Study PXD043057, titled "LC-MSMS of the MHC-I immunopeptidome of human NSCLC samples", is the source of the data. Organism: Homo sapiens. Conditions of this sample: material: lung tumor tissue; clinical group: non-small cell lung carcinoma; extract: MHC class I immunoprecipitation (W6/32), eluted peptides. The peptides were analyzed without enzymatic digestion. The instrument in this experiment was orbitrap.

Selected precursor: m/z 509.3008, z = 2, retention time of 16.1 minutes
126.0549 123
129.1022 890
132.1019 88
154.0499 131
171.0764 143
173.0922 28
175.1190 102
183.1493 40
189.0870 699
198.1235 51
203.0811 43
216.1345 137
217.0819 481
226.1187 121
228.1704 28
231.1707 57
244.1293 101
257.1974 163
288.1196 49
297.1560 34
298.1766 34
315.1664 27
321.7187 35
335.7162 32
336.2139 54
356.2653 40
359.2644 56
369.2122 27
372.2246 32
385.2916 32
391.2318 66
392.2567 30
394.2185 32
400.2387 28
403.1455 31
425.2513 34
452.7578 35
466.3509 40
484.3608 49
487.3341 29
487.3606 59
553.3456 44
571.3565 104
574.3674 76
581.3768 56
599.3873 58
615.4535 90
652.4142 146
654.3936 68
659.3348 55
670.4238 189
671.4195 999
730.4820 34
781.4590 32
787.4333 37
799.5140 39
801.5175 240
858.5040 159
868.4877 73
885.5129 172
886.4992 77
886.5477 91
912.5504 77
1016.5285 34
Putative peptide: SEADKKKVL
Confidence in the match: firm
Also possible: nothing close
PTMs: none | Formula: C44H80N12O15 | Calculated monoisotopic mass: 1016.5866 Da | Precursor error: +0.4 ppm | Source protein: Heat shock 70 kDa protein 1A (HSPA1A, P0DMV8) | Protein's organism: Homo sapiens | Neutral mass: 1016.587 Da
Peak annotations: {"y1 +L": 132.1019, "y2 +V": 231.1707, "y3 +K": 359.2644, "y4 +K": 487.3606, "y5 +K": 615.4535, "y6 +D": 730.4820, "y7 +A": 801.5175, "b2 +SE": 217.0819, "b3 +A": 288.1196, "b4 +D": 403.1455, "b6 +KK": 659.3348, "b7 +K": 787.4333, "b7^2": 394.2185, "b8 +V": 886.4992, "y7-H2O^2": 392.2567, "y8-H2O": 912.5504, "b8-H2O": 868.4877, "a2": 189.0870, "a8": 858.5040, "internal-ADK": 315.1664, "internal-KKV": 356.2653, "internal-DKK": 372.2246, "internal-KKK": 385.2916, "internal-KKKV": 484.3608}